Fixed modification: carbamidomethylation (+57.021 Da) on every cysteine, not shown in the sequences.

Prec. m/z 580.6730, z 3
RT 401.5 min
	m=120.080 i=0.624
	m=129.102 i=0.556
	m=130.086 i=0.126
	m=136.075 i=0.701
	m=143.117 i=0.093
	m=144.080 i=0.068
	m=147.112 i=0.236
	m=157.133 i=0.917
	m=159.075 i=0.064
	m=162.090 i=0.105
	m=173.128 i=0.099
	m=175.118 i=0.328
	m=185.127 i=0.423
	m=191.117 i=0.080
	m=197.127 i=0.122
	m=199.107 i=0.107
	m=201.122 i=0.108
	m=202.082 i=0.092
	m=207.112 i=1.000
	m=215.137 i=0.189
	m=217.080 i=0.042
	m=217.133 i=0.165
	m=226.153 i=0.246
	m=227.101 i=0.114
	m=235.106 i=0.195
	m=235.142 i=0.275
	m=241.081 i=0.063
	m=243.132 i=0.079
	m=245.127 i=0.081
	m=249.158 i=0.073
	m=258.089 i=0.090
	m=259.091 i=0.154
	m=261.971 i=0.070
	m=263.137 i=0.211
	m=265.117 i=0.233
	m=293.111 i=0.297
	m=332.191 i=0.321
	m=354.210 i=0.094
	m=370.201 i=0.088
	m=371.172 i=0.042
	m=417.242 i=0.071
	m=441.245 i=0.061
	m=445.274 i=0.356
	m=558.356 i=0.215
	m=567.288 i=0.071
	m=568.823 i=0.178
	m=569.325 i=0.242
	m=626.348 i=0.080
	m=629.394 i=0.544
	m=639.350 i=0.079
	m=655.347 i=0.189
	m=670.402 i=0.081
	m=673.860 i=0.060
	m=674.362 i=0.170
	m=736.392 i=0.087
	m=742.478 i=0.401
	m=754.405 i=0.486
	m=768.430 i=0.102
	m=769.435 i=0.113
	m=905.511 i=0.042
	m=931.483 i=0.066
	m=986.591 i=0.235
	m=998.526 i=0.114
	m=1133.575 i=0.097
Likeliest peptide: ALESPKQPFLAILGGAK - 99%
Mods: none
Formula: C81H134N20O22
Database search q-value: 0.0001
Measured neutral mass: 1738.997 Da
Peaks accounted for:
y1: 147.112
y4: 332.191
y5: 445.274
y6: 558.356
y7: 629.394
y8: 742.478
y10: 986.591
y13++: 670.402
b2: 185.127
b6: 626.348
b7: 754.405
b9: 998.526
y1-H2O: 129.102
y1-NH3: 130.086
y2-NH3: 201.122
y15-H2O++: 769.435
b7-H2O: 736.392
a2: 157.133
internal LE-CO: 215.137
internal ES: 217.080
internal PF-CO: 217.133
internal PK: 226.153
internal LE: 243.132
internal PF: 245.127
internal PKQ: 354.210
internal SPKQ: 441.245
imm F: 120.080

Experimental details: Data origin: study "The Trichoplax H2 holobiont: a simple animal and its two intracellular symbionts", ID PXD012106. The sample was taken from Trichoplax sp. H2. Recorded for this sample: material: whole animals. Enzyme: trypsin. MS/MS on Q Exactive, fragmentation by HCD.